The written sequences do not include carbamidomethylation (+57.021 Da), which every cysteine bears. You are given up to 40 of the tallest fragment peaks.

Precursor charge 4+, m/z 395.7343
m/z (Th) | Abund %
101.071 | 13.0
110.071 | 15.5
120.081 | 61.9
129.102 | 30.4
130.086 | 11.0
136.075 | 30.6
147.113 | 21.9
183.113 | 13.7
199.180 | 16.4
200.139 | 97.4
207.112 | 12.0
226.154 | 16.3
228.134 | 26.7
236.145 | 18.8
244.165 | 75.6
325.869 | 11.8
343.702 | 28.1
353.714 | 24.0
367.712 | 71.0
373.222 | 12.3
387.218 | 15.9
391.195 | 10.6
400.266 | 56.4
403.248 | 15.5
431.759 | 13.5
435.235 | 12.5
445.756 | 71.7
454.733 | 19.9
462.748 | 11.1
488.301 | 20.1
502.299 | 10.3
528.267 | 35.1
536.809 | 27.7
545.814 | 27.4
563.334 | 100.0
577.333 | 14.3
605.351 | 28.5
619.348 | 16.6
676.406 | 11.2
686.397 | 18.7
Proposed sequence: RLRNGHVGISFVPK, confident, 99%
Precursor error: -1.6 ppm
Matched intensity: 41%
Cleavages seen: 7 of 13
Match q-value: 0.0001
Species: Homo sapiens
Peaks accounted for:
* 244.165 = y2
* 445.756 = b8²⁺
* 367.712 = b6²⁺
* 120.081 = Imm-F
* 129.102 = y1-H2O
* 536.809 = b10-H2O²⁺
* 545.814 = b10²⁺
* 147.113 = y1
* 619.348 = b11²⁺
* 226.154 = y2-H2O
* 110.071 = Imm-H
* 577.333 = y5
* 130.086 = y1-NH3
* 502.299 = b9²⁺

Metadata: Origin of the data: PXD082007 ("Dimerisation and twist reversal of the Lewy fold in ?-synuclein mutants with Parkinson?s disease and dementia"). Organism of origin: Homo sapiens. Sample conditions: material: brain; extract: sarkosyl-insoluble fraction; method: label-free LC-MS/MS, Q Exactive Plus. Protease: trypsin. The data were collected using HCD fragmentation.